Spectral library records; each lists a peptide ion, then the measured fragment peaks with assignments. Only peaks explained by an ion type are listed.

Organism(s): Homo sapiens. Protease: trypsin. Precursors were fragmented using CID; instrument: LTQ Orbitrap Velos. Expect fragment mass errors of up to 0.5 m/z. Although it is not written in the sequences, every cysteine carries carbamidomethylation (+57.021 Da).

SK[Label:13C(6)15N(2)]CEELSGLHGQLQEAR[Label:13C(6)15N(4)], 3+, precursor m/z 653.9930
* 513.2 18 y4 or b4
* 575.4 12 b10++
* 603.4 35 y11++
* 625.2 32 y16+++ or b5-NH3
* 626.3 41 y5
* 724.5 28 b13++ or y13++
* 754.5 16 y6
* 811.4 59 y7
* 812.4 37 y7 isotope
* 868.8 100 y15++
* 948.4 17 y8
Match confidence: 0.99

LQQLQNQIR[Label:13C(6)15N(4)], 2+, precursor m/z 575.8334
* 185.1 7 y1
* 225.1 8 b2-NH3
* 242.1 20 b2
* 298.2 9 y2
* 353.2 9 b3-NH3
* 370.2 19 b3
* 426.3 17 y3
* 483.2 15 b4
* 523.3 11 y4-NH3
* 540.2 54 y4
* 651.3 8 y5-NH3
* 668.3 60 y5
* 669.3 13 y5 isotope
* 781.4 50 y6
* 782.4 11 y6 isotope
* 836.4 7 b7-NH3
* 892.4 14 y7-NH3
* 893.4 7 y7-NH3 isotope
* 909.5 100 y7
* 910.4 34 y7 isotope
* 948.4 7 b8-H2O
Match confidence: 0.99

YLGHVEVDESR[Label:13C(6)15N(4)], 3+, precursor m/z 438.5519
* 249.2 20 a2
* 272.2 8 y2
* 277.2 5 b2
* 308.2 4 y5++
* 401.3 8 y3
* 516.1 18 y4
* 519.3 100 y9++
* 570.4 5 b5
* 575.6 19 y10++
* 615.2 8 y5
* 699.3 6 b6
* 744.3 8 y6
* 843.4 6 y7
* 844.5 4 y7 isotope
Match confidence: 0.99

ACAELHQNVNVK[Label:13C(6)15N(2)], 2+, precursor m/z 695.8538
* 424.0 16 y7++
* 467.4 16 y4
* 544.8 32 y9++
* 580.4 52 y10++
* 660.2 31 y11++
* 709.4 18 y6
* 810.4 15 b7
* 846.5 100 y7
* 847.5 20 y7 isotope
* 924.4 26 b8
* 925.4 15 b8 isotope
* 959.6 36 y8
* 1023.5 27 b9
* 1024.5 19 b9 isotope
* 1088.4 11 y9
* 1137.4 21 b10
* 1159.5 23 y10
* 1236.6 20 b11
Match confidence: 0.99

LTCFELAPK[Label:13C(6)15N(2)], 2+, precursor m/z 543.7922
* 187.2 8 a2
* 215.2 14 b2
* 252.2 27 y2
* 436.8 77 y7++
* 487.5 32 y8++
* 504.3 8 b4-H2O
* 565.3 24 y5
* 712.3 63 y6
* 713.5 17 y6 isotope
* 746.4 6 b6-H2O
* 764.3 8 b6
* 817.4 9 b7-H2O
* 835.4 16 b7
* 872.4 100 y7
* 873.4 45 y7 isotope
* 973.5 16 y8
* 974.5 11 y8 isotope
Match confidence: 0.99